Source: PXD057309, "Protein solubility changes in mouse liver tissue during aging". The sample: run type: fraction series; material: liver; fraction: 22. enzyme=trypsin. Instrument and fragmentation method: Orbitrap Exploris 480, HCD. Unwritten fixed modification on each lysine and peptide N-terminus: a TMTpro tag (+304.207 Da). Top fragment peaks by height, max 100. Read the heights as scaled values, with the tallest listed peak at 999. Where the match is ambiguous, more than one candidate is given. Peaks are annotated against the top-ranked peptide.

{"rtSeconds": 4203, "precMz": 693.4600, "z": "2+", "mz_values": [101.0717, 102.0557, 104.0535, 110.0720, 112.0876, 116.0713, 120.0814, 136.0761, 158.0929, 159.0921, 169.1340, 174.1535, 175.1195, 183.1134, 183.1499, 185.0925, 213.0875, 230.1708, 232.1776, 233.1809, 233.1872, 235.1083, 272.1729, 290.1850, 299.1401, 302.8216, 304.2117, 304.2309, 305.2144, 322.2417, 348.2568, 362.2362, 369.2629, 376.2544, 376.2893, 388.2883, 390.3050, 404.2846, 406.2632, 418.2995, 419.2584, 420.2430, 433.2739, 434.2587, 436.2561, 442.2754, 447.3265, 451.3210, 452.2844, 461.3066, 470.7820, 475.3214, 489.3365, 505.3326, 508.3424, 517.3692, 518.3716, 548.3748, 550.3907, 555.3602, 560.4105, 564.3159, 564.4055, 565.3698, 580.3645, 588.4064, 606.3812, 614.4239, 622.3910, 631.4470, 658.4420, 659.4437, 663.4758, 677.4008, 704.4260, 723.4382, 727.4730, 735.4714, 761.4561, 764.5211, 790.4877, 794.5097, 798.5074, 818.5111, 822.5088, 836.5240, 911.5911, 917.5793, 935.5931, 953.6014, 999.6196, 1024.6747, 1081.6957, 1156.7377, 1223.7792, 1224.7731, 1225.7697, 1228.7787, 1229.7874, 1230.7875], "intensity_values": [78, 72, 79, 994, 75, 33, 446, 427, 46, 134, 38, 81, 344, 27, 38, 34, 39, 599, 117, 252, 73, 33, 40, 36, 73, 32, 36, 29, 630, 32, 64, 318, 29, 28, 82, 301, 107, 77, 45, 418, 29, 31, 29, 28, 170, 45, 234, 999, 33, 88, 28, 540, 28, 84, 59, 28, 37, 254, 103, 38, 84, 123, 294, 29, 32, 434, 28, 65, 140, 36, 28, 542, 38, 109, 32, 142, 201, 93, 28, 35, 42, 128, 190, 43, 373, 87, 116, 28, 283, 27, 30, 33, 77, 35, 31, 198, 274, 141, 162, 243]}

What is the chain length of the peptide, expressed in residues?
The peptide is 7 residues long.

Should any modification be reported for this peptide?
Nope.

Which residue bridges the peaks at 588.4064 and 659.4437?
Gap: 71.0373 | Match: alanine (A) | Residue mass: 71.0371

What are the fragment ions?
136.08: immonium Y
305.21: cleaved tag
362.24: b1
447.33: a2
451.32: y1
475.32: b2
560.41: a3
564.41: y2
588.41: b3
631.45: a4
659.44: b4
727.47: y3
794.51: a5
798.51: y4
822.51: b5
911.59: y5
917.58: b6-H2O
935.59: b6
1024.67: y6

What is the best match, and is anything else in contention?
GLLAYLK
Match probability: 90%
Alternatives: GLLAYIK (prob. 10%)
I/L variants: identical fragment masses.

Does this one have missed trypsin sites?
It has none.

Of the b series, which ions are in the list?
b1, b2, b3, b4, b5 and b6.

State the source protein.
1-acyl-sn-glycerol-3-phosphate acyltransferase gamma (Agpat3, Q9D517), residues 2 to 8; the same sequence is also encoded elsewhere (other genes: 3).